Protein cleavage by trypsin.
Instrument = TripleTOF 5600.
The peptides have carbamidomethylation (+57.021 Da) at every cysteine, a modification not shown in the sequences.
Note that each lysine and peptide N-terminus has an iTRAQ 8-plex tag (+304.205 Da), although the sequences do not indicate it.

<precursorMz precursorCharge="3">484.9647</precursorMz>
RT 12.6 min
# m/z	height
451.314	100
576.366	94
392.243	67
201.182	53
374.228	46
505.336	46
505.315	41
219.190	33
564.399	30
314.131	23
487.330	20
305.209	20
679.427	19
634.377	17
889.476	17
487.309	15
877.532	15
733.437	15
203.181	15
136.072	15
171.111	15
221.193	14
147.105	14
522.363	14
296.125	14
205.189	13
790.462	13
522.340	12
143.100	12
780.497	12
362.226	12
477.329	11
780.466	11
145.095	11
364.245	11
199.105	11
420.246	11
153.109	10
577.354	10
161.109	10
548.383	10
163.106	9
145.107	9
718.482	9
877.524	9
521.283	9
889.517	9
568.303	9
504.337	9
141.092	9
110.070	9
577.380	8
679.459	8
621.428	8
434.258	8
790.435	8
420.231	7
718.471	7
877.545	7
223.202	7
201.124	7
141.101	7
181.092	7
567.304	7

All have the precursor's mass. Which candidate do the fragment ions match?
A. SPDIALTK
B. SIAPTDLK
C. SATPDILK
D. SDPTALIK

The peptide is SIAPTDLK (B).

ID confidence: 99%
Fragment assignments: 296.13 is int. PTD-H2O | 305.21 is cleaved tag | 314.13 is int. PTD | 364.25 is a1 | 392.24 is b1 | 451.31 is y1 | 477.33 is a2 | 487.31 is b2-H2O | 505.34 is b2 | 564.40 is y2 | 576.37 is b3 | 679.43 is y3 | 780.47 is y4 | 877.53 is y5 | 889.48 is b6